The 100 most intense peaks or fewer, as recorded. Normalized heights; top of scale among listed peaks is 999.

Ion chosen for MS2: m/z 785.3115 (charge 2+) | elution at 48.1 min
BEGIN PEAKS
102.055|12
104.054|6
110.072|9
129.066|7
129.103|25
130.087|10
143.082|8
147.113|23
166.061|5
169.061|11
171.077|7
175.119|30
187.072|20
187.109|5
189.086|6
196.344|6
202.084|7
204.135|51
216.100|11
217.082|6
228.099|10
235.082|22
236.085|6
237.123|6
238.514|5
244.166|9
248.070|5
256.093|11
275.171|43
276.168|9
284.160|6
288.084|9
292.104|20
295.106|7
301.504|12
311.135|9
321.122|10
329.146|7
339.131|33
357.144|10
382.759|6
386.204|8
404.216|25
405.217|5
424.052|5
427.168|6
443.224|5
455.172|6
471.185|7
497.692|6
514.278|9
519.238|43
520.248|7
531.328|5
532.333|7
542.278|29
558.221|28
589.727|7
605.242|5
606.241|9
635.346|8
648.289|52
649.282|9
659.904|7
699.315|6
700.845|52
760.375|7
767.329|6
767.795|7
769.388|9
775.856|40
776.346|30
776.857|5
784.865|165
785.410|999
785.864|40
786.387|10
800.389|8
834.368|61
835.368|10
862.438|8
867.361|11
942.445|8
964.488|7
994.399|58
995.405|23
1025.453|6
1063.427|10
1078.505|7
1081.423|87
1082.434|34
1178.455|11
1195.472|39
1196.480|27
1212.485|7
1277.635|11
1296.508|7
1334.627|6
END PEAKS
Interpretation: EGSTNSC(cam)WEDEAGK, probability 99%
Mods: carbamidomethylation on C7; Molecular formula: C62H92N18O28S; Mass error: +2.2 ppm; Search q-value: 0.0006; Organism: Gallus gallus; Measured neutral mass: 1568.608 Da; Order taken from the database: E1-G2
Fragment matches: y1 = 147.113, y2 = 204.135, y3 = 275.171, y4 = 404.216, y5 = 519.238, y6 = 648.289, y7 = 834.368, y8 = 994.399, y8^2+ = 497.692, y9 = 1081.423, y10 = 1195.472, y11 = 1296.508, b2 = 187.072, y1-H2O = 129.103, y1-NH3 = 130.087, y2-NH3 = 187.109, y4-H2O = 386.204, y9-H2O = 1063.427, y10-NH3 = 1178.455, y10-NH3^2+ = 589.727, b2-H2O = 169.061, b3-H2O = 256.093, b4-H2O = 357.144, b5-H2O = 471.185, b6-H2O = 558.221, a1 = 102.055, int AG = 129.066, int ST-H2O = 171.077, int ST = 189.086, int NS = 202.084, int TN = 216.100, int SC(cam) = 248.070, y4 M+1 = 405.217, y7 M+1 = 835.368, y8 M+1 = 995.405, y9 M+1 = 1082.434, y10 M+1 = 1196.480

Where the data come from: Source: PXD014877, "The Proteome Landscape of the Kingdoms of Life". Recorded for this sample: organism: Gallus gallus; fraction: high-pH fraction 7. Proteins were cut into peptides with trypsin. Instrument and fragmentation method: Q Exactive, HCD.